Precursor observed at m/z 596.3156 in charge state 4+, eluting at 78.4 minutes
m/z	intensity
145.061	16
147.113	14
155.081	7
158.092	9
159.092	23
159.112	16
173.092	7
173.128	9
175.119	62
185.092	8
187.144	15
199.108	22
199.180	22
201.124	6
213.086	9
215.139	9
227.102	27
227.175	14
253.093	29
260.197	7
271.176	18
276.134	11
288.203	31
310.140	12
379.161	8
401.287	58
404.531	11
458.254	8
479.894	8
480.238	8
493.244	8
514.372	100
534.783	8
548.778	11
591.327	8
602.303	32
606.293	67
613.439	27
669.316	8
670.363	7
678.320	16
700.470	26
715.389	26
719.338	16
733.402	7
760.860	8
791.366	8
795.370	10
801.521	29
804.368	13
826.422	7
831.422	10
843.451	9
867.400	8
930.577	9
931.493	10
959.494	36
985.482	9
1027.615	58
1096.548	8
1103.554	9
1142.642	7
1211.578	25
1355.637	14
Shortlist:
* GSPETRLSFQHDPETSVLILR [99%]
Formula: C104H168N30O34
Calculated monoisotopic mass: 2381.2339 Da
Error: -0.3 ppm
Matched intensity: 56%
Cleavages seen: 11 of 20
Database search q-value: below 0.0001
Protein: Neutral alpha-glucosidase AB (GANAB, F7C4H8)
Residues: 931-951
Precursor neutral mass: 2381.233 Da
Residues the ladder does not order: G1-S2, P3-Q10, P13-E14
Peak assignments:
m/z 514.37: y4
m/z 175.12: y1
m/z 401.29: y3
m/z 1027.62: y9
m/z 288.20: y2
m/z 801.52: y7
m/z 253.09: HD internal
m/z 227.10: PE internal
m/z 613.44: y5
m/z 700.47: y6
m/z 199.11: PE-CO internal
m/z 199.18: LI-CO internal
m/z 271.18: y2-NH3
m/z 145.06: b2
m/z 678.32: b12^2
m/z 227.18: LI internal
m/z 1355.64: b12
m/z 276.13: FQ internal
m/z 173.13: LS-CO internal
m/z 158.09: y1-NH3
m/z 1103.55: b10
m/z 213.09: DP internal
m/z 669.32: b12-H2O^2
m/z 185.09: SP internal
m/z 791.37: b14^2
m/z 1142.64: y10
m/z 201.12: LS internal

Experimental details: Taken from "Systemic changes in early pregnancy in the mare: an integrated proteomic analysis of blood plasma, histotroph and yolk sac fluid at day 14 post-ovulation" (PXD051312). Sample: Equus caballus. The study examines systemic proteome changes in early equine pregnancy by comparing blood plasma from pregnant and non-pregnant Thoroughbred mares at day 14 after ovulation. Plasma results were aligned with proteomes of uterine fluid (histotroph) and conceptus yolk sac fluid from 14-day pregnant mares. Proteins were digested with trypsin. Fragmentation type: HCD.